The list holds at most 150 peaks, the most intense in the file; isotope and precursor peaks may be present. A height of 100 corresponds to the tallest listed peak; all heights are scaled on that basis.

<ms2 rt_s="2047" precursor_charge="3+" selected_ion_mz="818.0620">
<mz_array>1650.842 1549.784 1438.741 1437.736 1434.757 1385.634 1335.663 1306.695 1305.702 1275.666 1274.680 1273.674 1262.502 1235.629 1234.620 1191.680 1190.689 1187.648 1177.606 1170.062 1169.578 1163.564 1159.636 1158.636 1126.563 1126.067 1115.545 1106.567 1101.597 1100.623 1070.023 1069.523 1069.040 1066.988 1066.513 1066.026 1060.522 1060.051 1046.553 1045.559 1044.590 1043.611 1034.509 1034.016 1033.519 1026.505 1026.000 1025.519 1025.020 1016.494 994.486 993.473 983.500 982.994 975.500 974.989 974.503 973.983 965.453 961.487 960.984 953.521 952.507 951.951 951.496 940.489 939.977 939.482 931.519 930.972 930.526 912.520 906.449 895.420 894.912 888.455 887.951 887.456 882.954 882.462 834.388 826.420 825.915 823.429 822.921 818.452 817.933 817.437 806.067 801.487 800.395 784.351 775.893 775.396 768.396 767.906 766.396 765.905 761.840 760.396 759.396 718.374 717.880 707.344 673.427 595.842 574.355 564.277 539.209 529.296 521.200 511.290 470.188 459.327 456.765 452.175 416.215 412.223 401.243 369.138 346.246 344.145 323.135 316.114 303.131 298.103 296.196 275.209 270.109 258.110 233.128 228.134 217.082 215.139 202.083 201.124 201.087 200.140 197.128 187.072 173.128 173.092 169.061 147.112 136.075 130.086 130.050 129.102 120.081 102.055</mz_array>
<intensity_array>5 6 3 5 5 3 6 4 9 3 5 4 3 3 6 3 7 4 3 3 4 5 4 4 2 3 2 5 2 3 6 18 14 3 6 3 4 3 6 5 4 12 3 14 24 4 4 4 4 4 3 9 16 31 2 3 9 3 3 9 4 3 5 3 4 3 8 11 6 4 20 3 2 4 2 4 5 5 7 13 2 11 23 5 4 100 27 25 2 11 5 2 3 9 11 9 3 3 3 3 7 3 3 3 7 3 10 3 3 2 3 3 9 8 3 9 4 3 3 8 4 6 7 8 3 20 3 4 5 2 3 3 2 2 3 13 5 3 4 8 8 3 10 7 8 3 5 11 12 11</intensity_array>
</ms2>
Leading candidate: EGEATSNLTDEDFLEQVDLAKK, 99%
Calculated mass: 2451.1653 Da
Error: -0.5 ppm
Matched intensity: 47%
Protein match: Anthranilate synthase component 1 (Celly_0544, F0RA50)
Location: 191-212
Protein's organism: Cellulophaga lytica
Order not shown by the fragments: E1-G2
Labelled peaks:
| m/z | ion |
|---|---|
| 982.994 | y17++ |
| 1033.519 | y18++ |
| 825.915 | y14++ |
| 930.526 | y8 |
| 298.103 | b3-H2O |
| 983.500 | y17++ isotope |
| 1034.016 | y18++ isotope |
| 1069.040 | y19++ |
| 882.462 | y15++ |
| 1043.611 | y9 |
| 120.081 | imm(F) |
| 801.487 | y7 |
| 102.055 | a1 |
| 826.420 | y14++ isotope |
| 939.482 | y16++ |
| 129.102 | y1-H2O |
| 574.355 | y5 |
| 169.061 | b2-H2O |
| 470.188 | b5-H2O |
| 775.396 | y13++ |
| 1305.702 | y11 |
| 316.114 | b3 |
| 459.327 | y4 |
| 939.977 | y16++ isotope |
| 187.072 | b2 |
| 369.138 | b4-H2O |
| 1190.689 | y10 |
| 147.112 | y1 |
| 673.427 | y6 |
| 1549.784 | y13 |
| 1434.757 | y12 |
| 1650.842 | y14 |
| 201.087 | internal EA |
| 1025.020 | y18-NH3++ |
| 416.215 | internal TSNL |
| 275.209 | y2 |
| 930.972 | y16-NH3++ |
| 1306.695 | y11 isotope |
| 1025.519 | y18-NH3++ isotope |
| 346.246 | y3 |
| 197.128 | internal LT-H2O |
| 1060.522 | y19-NH3++ |
| 200.140 | internal AK |
| 775.893 | y13++ isotope |
| 202.083 | internal SN |
| 717.880 | y12++ |
| 173.092 | internal AT |
| 456.765 | y8-H2O++ |
| 130.086 | y1-NH3 |
| 228.134 | internal NL |
| 1060.051 | y19-H2O++ |
| 595.842 | y10++ |
| 766.396 | y13-H2O++ |
| 1034.509 | y18++ 2nd isotope |
| 303.131 | internal TSN |
| 912.520 | y8-H2O |
| 1262.502 | b12 |
| 401.243 | y7++ |
| 973.983 | y17-H2O++ |
| 784.351 | b8-H2O |
| 217.082 | internal TD |
| 215.139 | internal LT |
| 258.110 | internal EQ |

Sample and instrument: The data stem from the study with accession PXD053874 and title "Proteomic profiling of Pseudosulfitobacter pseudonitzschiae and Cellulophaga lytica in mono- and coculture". Species listed for the study: Cellulophaga lytica and Pseudosulfitobacter pseudonitzschiae. Experimental condition: material: cells from agar colonies; medium: RMAR agar (1.2% agar). Protease used: trypsin. Which instrument and fragmentation? Orbitrap Exploris 480 and HCD.